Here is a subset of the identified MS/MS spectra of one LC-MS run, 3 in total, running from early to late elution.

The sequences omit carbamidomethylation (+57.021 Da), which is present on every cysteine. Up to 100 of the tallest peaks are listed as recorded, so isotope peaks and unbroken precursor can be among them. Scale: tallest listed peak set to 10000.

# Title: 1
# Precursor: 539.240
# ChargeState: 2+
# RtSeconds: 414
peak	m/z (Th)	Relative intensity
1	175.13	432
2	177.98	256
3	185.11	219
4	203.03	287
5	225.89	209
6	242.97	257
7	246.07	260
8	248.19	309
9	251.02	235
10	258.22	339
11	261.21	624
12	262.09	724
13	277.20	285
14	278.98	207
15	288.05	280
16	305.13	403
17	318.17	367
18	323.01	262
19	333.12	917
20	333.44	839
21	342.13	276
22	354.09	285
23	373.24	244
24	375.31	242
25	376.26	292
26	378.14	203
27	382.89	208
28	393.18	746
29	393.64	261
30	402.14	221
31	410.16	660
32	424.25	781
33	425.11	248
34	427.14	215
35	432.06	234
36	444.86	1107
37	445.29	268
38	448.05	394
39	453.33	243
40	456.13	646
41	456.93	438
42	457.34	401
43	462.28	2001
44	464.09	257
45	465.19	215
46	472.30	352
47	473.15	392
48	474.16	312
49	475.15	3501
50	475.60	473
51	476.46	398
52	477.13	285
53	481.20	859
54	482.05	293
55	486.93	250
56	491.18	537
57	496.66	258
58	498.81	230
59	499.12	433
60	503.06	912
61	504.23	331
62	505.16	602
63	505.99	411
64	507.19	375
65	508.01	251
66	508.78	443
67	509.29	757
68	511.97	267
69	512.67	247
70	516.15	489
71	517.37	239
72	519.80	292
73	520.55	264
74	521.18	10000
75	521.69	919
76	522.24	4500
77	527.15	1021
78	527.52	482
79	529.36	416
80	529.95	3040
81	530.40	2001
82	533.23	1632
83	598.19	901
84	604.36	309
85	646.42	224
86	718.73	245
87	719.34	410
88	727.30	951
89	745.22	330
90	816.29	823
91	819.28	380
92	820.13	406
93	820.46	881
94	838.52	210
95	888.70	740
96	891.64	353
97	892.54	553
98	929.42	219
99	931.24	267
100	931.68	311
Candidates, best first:
#1 EQTDAAESAR | 99%
Identified fragments: y1 175.13; y3 333.12; b3-NH3 342.13; b4-H2O 456.13; y4 462.28; y9++ 475.15; b5-H2O 527.15; parent-H2O++ 529.95; y5 533.23; b6-H2O 598.19; y6 604.36; y7 719.34; b7-H2O 727.30; y8 820.46

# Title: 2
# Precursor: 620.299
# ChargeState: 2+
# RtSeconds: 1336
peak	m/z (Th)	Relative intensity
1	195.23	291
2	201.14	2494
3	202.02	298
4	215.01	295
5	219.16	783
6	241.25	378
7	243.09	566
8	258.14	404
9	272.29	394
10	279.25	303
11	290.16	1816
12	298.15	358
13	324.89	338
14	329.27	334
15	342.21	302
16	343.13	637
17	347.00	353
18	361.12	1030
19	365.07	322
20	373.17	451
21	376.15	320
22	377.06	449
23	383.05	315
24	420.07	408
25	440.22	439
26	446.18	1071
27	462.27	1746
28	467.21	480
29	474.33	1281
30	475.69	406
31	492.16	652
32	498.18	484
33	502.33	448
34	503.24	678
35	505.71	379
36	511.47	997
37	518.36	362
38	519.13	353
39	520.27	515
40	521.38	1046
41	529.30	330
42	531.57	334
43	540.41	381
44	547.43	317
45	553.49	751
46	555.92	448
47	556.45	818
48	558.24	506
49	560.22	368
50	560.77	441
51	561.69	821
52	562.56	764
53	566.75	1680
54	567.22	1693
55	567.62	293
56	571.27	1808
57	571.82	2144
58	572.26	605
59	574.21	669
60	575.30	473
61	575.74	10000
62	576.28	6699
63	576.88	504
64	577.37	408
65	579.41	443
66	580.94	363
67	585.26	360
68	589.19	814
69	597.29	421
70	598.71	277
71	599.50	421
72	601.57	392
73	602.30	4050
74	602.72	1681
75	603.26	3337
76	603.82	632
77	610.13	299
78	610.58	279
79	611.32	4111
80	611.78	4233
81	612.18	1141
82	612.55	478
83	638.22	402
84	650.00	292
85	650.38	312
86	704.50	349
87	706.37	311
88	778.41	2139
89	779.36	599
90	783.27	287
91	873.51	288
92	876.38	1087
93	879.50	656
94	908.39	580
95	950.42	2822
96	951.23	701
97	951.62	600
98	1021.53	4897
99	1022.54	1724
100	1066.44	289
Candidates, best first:
#1 LEAQHAQTAAEA | 99%
Identified fragments: y2-H2O 201.14; y2 219.16; b2 243.09; y3 290.16; y4 361.12; y5 462.27; b10++ 511.47; b11++ 575.74; b5 579.41; parent-H2O++ 611.78; b6 650.38; b7 778.41; b7 isotope 779.36; b8 879.50; y9-H2O 908.39; b9 950.42; b9 isotope 951.23; b10 1021.53; b10 isotope 1022.54

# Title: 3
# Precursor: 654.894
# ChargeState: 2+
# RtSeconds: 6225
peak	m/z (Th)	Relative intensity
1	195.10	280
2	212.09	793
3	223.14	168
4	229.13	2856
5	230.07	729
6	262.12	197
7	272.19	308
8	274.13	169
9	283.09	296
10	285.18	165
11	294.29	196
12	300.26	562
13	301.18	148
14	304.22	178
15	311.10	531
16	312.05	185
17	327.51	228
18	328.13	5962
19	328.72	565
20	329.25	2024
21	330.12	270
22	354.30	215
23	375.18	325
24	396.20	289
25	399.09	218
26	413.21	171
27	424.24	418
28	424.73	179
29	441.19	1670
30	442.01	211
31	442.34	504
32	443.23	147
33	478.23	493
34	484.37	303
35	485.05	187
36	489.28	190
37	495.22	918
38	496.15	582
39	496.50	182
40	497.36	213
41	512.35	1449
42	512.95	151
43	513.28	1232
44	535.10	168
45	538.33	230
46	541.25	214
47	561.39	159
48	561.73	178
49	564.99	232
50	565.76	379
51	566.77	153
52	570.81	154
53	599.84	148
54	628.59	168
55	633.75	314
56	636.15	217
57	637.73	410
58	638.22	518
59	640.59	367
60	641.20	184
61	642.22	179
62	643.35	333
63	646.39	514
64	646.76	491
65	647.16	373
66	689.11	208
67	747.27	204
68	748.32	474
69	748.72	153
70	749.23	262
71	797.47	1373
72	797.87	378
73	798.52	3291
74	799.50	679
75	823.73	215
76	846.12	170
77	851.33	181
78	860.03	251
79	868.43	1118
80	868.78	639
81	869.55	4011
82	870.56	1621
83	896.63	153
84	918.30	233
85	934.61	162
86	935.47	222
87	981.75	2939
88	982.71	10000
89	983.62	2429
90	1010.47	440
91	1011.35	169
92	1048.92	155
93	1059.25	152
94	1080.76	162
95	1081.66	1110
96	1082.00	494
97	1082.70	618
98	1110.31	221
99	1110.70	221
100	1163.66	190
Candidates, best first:
#1 NNVLAPVLLLDK | 99%
Identified fragments: b2-NH3 212.09; b2 229.13; a3 300.26; b3-NH3 311.10; b3 328.13; y3 375.18; b4-NH3 424.24; b4 441.19; b4 isotope 442.01; a5 484.37; b5-NH3 495.22; b5 512.35; y7 797.47; y8 868.43; y9 981.75

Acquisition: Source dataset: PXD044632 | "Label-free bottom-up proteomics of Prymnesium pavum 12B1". The sample comes from Prymnesium parvum. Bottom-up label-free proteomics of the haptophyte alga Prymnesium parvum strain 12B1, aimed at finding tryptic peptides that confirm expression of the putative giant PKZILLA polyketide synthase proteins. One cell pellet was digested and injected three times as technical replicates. The sample: strain: 12B1; material: lyophilized cell pellet; extract: tryptic peptides (urea/SDS lysate). The protease used was trypsin. Precursors were fragmented using CID; instrument: Orbitrap Fusion. Fragments were measured at unit resolution, so match them within 0.5 m/z.